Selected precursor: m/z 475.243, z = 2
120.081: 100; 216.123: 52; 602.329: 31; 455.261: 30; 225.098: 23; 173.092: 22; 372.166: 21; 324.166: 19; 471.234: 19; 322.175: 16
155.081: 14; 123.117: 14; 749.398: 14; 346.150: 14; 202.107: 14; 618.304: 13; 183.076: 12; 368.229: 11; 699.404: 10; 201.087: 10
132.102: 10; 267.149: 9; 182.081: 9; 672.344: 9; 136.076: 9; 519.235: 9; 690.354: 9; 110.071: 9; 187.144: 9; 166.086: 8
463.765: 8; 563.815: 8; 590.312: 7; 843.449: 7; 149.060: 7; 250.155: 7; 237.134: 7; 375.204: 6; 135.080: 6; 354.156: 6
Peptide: EAFFSHVL
Certainty: 99%
PTMs: none | Protein match: Leucine-rich repeat-containing protein 41 (LRRC41, Q15345) | Order not shown by the fragments: E1-A2, H6-V7
Peak identities: 110.071: imm(H); 120.081: imm(F); 132.102: y1; 173.092: a2; 183.076: b2-H2O; 201.087: b2; 225.098: int. SH; 237.134: int. HV; 324.166: int. SHV; 354.156: int. FSH-H2O; 368.229: y3; 372.166: int. FSH; 375.204: y6 2+; 455.261: y4; 471.234: int. FSHV; 519.235: int. FFSH; 602.329: y5; 749.398: y6

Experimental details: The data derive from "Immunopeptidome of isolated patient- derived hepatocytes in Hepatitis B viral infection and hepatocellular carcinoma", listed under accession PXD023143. The material is from Homo sapiens. Experimental condition: extract: HLA-I bound peptides (immunoprecipitation). Enzyme: none (no digestion step). The spectra come from Orbitrap Fusion Lumos, and fragmentation was by HCD.